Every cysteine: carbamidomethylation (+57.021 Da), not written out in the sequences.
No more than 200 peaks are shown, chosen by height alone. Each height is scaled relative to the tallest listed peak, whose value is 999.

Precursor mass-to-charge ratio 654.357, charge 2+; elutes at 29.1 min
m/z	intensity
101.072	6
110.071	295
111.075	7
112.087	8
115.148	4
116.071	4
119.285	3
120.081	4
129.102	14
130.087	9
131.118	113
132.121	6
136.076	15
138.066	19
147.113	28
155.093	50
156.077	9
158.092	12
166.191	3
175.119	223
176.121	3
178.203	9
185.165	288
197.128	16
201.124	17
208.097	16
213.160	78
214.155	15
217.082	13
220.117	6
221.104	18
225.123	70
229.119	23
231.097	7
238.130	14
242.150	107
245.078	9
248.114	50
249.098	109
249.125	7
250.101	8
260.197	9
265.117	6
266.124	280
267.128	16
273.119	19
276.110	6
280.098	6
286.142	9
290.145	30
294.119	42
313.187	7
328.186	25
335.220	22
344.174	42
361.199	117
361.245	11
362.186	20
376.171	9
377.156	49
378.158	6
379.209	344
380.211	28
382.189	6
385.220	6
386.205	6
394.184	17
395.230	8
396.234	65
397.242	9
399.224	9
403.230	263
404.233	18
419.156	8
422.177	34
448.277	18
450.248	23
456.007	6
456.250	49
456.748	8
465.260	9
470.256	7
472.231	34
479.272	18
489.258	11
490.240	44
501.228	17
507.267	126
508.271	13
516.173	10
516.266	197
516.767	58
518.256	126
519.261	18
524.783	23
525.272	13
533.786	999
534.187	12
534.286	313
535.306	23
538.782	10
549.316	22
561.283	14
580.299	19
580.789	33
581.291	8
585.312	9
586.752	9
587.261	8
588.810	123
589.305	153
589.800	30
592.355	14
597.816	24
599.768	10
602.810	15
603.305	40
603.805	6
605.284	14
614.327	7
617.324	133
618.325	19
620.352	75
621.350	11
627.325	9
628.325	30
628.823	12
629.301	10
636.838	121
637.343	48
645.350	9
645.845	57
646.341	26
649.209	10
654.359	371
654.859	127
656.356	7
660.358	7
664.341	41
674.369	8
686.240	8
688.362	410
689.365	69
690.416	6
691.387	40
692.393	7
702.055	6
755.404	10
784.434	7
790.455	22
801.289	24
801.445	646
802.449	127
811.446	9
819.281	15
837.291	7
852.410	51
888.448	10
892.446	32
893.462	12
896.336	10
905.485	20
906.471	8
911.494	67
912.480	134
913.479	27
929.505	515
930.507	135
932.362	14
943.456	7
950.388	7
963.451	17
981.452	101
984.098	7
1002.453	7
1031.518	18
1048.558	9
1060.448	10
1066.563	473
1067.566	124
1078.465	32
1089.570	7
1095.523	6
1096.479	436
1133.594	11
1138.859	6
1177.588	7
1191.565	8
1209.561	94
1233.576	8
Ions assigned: {"175.119": "y1+", "290.145": "y2+", "403.230": "y3+", "518.256": "y4+", "617.324": "y5+", "688.362": "y6+", "801.445": "y7+", "929.505": "y8+", "465.260": "y8++", "1066.563": "y9+", "533.786": "y9++", "597.816": "y10++", "242.150": "b2+", "379.209": "b3+", "507.267": "b4+", "620.352": "b5+", "691.387": "b6+", "790.455": "b7+", "905.485": "b8+", "1133.594": "b10+", "158.092": "y1-NH3+", "273.119": "y2-NH3+", "385.220": "y3-H2O+", "386.205": "y3-NH3+", "501.228": "y4-NH3+", "911.494": "y8-H2O+", "912.480": "y8-NH3+", "456.250": "y8-H2O++", "1048.558": "y9-H2O+", "524.783": "y9-H2O++", "525.272": "y9-NH3++", "1177.588": "y10-NH3+", "588.810": "y10-H2O++", "589.305": "y10-NH3++", "225.123": "b2-NH3+", "361.199": "b3-H2O+", "362.186": "b3-NH3+", "489.258": "b4-H2O+", "490.240": "b4-NH3+", "214.155": "a2+", "479.272": "a4+", "592.355": "a5+", "645.350": "prec-H2O++", "645.845": "prec-NH3++", "654.359": "prec++", "201.124": "int(DL-CO)", "229.119": "int(DL)", "238.130": "int(QH-CO)", "266.124": "int(QH)", "286.142": "int(AVD)", "313.187": "int(QLA)", "328.186": "int(VDL)", "394.184": "int(QHQ)", "399.224": "int(LAVD)", "450.248": "int(HQLA)", "101.072": "imm. Q", "110.071": "imm. H", "112.087": "imm. R-NH3", "111.075": "imm. H iso1", "176.121": "y1+ iso1", "267.128": "int(QH) iso1", "380.211": "b3+ iso1", "404.233": "y3+ iso1", "456.748": "y8-H2O++ iso1", "508.271": "b4+ iso1", "519.261": "y4+ iso1", "534.286": "y9++ iso1", "618.325": "y5+ iso1", "621.350": "b5+ iso1", "646.341": "prec-NH3++ iso1", "654.859": "prec++ iso1", "689.365": "y6+ iso1", "692.393": "b6+ iso1", "802.449": "y7+ iso1", "913.479": "y8-NH3+ iso1", "930.507": "y8+ iso1", "1067.566": "y9+ iso1"}
Sequence: LQHQLAVDLDR
ID confidence: 99%
Modifications: none | Matched intensity: 71% | Bonds covered: 10 of 10

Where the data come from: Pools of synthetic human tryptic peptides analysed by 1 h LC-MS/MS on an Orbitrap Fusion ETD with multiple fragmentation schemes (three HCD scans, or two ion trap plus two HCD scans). Sample details: run type: standard. Spectra were acquired by HCD fragmentation. Material: synthetic peptides.